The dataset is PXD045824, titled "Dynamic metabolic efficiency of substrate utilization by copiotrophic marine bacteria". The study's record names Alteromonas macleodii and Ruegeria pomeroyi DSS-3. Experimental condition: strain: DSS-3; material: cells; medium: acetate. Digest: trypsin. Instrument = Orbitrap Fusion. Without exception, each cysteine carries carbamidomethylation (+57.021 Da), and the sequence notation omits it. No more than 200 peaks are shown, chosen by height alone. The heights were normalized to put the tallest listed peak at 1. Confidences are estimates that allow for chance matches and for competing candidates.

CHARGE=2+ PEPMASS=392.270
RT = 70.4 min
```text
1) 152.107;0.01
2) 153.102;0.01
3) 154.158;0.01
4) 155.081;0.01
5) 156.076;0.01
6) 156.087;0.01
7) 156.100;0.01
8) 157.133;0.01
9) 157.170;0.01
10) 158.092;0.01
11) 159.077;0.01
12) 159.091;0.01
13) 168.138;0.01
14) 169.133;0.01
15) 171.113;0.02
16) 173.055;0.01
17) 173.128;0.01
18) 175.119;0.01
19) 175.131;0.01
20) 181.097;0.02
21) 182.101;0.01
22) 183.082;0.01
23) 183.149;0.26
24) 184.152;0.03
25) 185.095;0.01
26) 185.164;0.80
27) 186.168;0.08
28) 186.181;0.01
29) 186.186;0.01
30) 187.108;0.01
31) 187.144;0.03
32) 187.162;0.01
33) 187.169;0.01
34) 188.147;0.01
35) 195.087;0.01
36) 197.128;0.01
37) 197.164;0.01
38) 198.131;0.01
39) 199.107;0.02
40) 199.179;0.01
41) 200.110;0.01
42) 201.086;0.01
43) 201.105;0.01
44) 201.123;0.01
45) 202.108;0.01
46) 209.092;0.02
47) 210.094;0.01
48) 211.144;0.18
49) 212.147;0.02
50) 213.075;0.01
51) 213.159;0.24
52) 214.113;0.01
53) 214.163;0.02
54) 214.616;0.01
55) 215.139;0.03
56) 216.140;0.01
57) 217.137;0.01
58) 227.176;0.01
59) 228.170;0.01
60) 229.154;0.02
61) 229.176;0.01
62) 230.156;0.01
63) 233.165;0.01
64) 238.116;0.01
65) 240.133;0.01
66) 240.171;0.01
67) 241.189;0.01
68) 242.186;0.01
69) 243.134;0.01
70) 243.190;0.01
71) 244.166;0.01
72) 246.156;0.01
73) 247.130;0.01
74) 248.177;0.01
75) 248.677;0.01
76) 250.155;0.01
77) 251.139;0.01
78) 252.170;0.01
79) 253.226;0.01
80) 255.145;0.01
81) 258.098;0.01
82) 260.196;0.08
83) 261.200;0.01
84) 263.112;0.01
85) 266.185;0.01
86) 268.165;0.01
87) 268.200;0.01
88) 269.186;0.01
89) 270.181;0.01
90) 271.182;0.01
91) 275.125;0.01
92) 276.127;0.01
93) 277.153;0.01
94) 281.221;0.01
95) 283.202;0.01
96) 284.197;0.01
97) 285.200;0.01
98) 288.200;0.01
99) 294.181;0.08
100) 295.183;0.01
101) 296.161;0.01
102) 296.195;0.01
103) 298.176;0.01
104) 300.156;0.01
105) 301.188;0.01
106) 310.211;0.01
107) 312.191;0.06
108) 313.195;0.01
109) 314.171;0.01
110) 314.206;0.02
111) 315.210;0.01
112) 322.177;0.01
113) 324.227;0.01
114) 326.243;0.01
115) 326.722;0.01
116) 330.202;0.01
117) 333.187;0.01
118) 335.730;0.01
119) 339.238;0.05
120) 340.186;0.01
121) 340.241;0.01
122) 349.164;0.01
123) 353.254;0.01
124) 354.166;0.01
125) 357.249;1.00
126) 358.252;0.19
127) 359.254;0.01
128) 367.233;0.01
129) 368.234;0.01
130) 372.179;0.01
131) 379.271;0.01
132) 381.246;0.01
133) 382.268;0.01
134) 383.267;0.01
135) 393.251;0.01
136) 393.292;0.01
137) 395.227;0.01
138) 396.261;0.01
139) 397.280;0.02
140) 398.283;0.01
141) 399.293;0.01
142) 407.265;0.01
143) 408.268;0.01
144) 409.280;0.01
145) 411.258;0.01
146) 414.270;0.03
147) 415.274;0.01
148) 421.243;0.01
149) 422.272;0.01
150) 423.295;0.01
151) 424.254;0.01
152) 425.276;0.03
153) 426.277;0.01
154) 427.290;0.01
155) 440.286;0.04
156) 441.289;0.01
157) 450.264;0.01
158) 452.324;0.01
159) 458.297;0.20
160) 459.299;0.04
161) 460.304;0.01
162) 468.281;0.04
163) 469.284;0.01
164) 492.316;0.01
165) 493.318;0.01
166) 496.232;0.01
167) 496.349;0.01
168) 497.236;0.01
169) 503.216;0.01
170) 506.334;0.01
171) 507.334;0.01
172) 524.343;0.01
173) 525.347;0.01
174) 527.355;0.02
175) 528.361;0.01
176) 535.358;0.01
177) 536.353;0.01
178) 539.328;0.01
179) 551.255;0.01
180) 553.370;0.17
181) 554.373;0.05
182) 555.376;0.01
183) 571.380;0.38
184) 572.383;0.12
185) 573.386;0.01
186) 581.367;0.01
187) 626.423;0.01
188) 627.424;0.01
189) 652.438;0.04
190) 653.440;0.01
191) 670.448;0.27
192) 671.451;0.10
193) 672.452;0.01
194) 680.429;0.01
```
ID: IVLTPIK - confident
Modifications: none | Monoisotopic mass: 782.5266 Da | Explained intensity: 90% | Backbone bonds with an ion: 5 of 6 | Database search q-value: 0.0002 | Residues whose order the peaks leave open: I6-K7
Ions assigned: 260.196 = y(2) | 357.249 = y(3) | 458.297 = y(4) | 571.380 = y(5) | 670.448 = y(6) | 335.730 = y(6)^2+ | 213.159 = b(2) | 326.243 = b(3) | 427.290 = b(4) | 524.343 = b(5) | 242.186 = y(2)-H2O | 339.238 = y(3)-H2O | 440.286 = y(4)-H2O | 553.370 = y(5)-H2O | 652.438 = y(6)-H2O | 326.722 = y(6)-H2O^2+ | 409.280 = b(4)-H2O | 506.334 = b(5)-H2O | 185.164 = a(2) | 399.293 = a(4) | 496.349 = a(5) | 171.113 = int. TP-CO | 181.097 = int. TP-H2O | 183.149 = int. PI-CO | 187.144 = int. LT-CO | 197.128 = int. LT-H2O | 199.107 = int. TP | 211.144 = int. PI | 215.139 = int. LT | 294.181 = int. LTP-H2O | 296.195 = int. VLT-H2O | 312.191 = int. LTP | 314.206 = int. VLT | 411.258 = int. VLTP | 425.276 = int. LTPI | 182.101 = int. TP-H2O 13C | 184.152 = int. PI-CO 13C | 186.168 = a(2) 13C | 188.147 = int. LT-CO 13C | 198.131 = int. LT-H2O 13C | 200.110 = int. TP 13C | 212.147 = int. PI 13C | 214.163 = b(2) 13C | 216.140 = int. LT 13C | 243.190 = y(2)-H2O 13C | 261.200 = y(2) 13C | 295.183 = int. LTP-H2O 13C | 313.195 = int. LTP 13C | 315.210 = int. VLT 13C | 340.241 = y(3)-H2O 13C | 358.252 = y(3) 13C | 359.254 = y(3) 13C2 | 426.277 = int. LTPI 13C | 441.289 = y(4)-H2O 13C | 459.299 = y(4) 13C | 460.304 = y(4) 13C2 | 507.334 = b(5)-H2O 13C | 525.347 = b(5) 13C | 554.373 = y(5)-H2O 13C | 555.376 = y(5)-H2O 13C2 | 572.383 = y(5) 13C | 573.386 = y(5) 13C2 | 653.440 = y(6)-H2O 13C | 671.451 = y(6) 13C | 672.452 = y(6) 13C2